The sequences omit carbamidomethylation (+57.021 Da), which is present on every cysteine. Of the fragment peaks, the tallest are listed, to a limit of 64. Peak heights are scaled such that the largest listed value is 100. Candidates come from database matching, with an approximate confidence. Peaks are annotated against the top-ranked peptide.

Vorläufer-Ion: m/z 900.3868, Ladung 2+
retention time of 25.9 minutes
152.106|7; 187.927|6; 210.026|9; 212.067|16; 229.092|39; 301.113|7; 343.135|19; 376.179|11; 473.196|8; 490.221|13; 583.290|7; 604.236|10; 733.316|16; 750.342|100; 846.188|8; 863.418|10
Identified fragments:
212.067 b2-NH3
229.092 b2
301.113 GDQ internal
343.135 b3
376.179 y3
473.196 y4-NH3
490.221 y4
604.236 PYNND internal
733.316 y6-NH3
750.342 y6
863.418 y7
Top candidate: NNNMGDQYLPYNNDK
Estimated confidence: fairly confident
Competing matches: none found
Mods: none
Theoretical neutral mass: 1798.7581 Da
Precursor error: +0.5 ppm
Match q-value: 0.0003
Precursor neutral mass: 1798.759 Da
Order taken from the database: M4-Y8, P10-Y11, N13-K15

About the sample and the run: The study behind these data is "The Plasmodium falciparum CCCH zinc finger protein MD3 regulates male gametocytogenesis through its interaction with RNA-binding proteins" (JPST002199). Cleavage enzyme: trypsin. Peptides were fragmented with HCD.